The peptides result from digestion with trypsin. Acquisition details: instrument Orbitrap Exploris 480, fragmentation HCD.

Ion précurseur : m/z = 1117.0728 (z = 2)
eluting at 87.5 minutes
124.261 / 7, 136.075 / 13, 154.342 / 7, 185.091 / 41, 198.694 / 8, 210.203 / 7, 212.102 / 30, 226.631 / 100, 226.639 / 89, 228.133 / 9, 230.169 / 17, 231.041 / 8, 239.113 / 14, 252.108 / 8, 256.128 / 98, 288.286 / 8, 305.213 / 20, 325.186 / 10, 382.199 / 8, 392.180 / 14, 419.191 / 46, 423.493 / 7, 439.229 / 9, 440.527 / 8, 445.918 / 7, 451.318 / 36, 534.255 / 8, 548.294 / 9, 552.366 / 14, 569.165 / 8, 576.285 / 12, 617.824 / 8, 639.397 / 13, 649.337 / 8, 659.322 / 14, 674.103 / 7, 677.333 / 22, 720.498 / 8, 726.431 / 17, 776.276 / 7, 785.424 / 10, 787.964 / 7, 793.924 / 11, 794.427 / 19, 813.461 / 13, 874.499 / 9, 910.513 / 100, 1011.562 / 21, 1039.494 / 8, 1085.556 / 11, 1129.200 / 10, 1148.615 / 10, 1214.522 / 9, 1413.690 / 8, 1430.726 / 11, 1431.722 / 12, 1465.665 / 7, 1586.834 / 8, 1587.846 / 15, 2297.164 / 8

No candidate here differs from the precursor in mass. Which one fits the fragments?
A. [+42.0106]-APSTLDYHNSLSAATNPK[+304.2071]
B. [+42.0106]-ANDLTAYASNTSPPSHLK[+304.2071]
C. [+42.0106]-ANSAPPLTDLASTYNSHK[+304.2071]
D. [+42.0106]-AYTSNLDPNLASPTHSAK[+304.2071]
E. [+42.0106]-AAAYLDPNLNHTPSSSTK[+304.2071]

E

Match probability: 99%
Interpreted peaks:
- 136.075: Imm-Y
- 185.091: b2
- 212.102: internal-PN
- 228.133: a3
- 239.113: internal-HT
- 252.108: internal-NH
- 256.128: b3
- 305.213: intact tag
- 325.186: internal-PNL
- 392.180: internal-YLD
- 419.191: b4
- 439.229: internal-PNLN
- 451.318: y1
- 552.366: y2
- 576.285: internal-PNLNH
- 639.397: y3
- 677.333: internal-PNLNHT
- 726.431: y4
- 793.924: y12²⁺
- 794.427: y12²⁺ M+1
- 813.461: y5
- 910.513: y6
- 1011.562: y7
- 1148.615: y8
- 1586.834: y12
- 1587.846: y12 M+1